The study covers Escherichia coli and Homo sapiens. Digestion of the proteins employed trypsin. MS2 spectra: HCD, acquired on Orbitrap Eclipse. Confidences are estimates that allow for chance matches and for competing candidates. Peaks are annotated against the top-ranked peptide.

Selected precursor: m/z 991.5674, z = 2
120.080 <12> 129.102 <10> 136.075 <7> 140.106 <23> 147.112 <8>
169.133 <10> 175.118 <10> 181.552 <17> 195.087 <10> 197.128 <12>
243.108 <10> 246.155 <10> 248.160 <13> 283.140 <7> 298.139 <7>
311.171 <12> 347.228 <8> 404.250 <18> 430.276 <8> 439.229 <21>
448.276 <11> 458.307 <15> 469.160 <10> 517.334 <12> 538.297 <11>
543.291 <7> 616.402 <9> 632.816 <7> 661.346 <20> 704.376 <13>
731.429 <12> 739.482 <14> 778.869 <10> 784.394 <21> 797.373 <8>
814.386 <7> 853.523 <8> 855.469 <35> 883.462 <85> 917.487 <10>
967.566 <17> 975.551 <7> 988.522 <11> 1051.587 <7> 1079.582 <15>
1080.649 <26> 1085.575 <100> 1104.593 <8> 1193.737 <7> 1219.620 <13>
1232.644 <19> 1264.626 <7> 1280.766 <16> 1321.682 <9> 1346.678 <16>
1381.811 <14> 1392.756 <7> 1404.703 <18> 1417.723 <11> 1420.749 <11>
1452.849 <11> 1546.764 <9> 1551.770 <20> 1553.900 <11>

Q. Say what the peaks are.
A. y1 = 175.118, y2 = 246.155, y3 = 430.276, y6 = 739.482, y7 = 853.523, y8 = 967.566, y9 = 1080.649, y10 = 1193.737, y11 = 1280.766, y12 = 1381.811, y13 = 1452.849, y14 = 1553.900, b3-H2O = 298.139

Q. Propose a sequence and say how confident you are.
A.
* ESVLTATSILNNPIVK[Propionyl]AR | probable, 90%

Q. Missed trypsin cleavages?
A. No missed sites.

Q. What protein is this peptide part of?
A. DBIRD complex subunit ZNF326 (ZNF326, Q5BKZ1, Homo sapiens), residues 444 to 461.

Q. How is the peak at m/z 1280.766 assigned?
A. m/z 1280.766 is due to y11, that is, the last 11 residues (SILNNPIVKAR), charge 1+.

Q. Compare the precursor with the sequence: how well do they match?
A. Error -0.3 ppm vs. calculated m/z 991.5677.